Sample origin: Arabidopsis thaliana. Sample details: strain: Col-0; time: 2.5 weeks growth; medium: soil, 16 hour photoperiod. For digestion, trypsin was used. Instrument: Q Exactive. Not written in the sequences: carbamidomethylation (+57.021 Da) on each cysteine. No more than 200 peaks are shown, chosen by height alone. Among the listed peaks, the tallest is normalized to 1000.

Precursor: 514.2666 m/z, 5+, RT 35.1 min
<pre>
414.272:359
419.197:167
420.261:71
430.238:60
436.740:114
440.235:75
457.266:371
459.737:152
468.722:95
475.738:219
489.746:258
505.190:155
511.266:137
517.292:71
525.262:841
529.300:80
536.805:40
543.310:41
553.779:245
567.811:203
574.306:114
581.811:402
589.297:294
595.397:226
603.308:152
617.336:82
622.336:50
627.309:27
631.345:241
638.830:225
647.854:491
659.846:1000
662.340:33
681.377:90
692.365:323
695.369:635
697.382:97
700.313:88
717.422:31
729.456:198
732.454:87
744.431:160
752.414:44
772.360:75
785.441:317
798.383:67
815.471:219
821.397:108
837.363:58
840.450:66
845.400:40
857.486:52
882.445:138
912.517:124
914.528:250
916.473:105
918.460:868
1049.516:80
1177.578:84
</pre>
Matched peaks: 414.272: y4; 529.300: y5 +D; 692.365: y6 +Y; 821.397: y7 +E; 918.460: y8 +P; 459.737: y8^2; 489.746: b9^2; 1049.516: b10 +A; 525.262: b10^2; 581.811: b11^2 +L; 631.345: b12^2 +V; 659.846: b13^2 +G; 440.235: b13^3; 695.369: b14^2 +A; 622.336: b12-H2O^2
Call: LVAYHEAGHALVGALM[Oxidation]PEYDPVAK
How sure: 0.90
Mods: oxidation on M16; Precursor error: +3.0 ppm; Explained intensity: 48%; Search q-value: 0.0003; Neutral mass: 2566.297 Da